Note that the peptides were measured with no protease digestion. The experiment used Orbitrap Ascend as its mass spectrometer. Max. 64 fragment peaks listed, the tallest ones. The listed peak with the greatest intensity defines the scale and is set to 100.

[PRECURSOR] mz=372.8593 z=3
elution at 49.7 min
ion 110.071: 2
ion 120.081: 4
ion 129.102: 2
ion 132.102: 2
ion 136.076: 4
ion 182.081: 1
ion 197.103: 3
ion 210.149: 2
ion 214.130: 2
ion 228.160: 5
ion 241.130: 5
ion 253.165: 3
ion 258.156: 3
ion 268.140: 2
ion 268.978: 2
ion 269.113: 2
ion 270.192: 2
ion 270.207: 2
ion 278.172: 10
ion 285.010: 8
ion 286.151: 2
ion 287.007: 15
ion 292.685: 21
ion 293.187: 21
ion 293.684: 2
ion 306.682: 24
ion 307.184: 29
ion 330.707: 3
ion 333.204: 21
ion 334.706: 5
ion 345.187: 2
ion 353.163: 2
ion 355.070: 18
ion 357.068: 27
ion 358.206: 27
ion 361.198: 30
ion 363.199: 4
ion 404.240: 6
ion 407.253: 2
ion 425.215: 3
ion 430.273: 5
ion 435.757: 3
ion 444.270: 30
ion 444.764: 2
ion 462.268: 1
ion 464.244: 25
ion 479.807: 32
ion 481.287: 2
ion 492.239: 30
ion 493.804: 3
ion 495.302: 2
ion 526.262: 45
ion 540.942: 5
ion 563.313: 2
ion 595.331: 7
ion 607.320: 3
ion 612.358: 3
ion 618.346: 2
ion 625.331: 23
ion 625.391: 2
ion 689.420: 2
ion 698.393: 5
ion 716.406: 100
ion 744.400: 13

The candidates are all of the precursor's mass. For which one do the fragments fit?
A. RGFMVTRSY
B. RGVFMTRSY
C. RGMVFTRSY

Select A (RGFMVTRSY).

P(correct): 0.99
Ions assigned:
| m/z | ion |
|---|---|
| 120.081 | F immonium |
| 136.076 | Y immonium |
| 182.081 | y1 |
| 197.103 | b2-NH3 |
| 214.130 | b2 |
| 269.113 | y2 |
| 333.204 | a3 |
| 345.187 | int TRS |
| 361.198 | b3 |
| 425.215 | y3 |
| 464.244 | a4 |
| 492.239 | b4 |
| 526.262 | y4 |
| 607.320 | y5-H2O |
| 625.331 | y5 |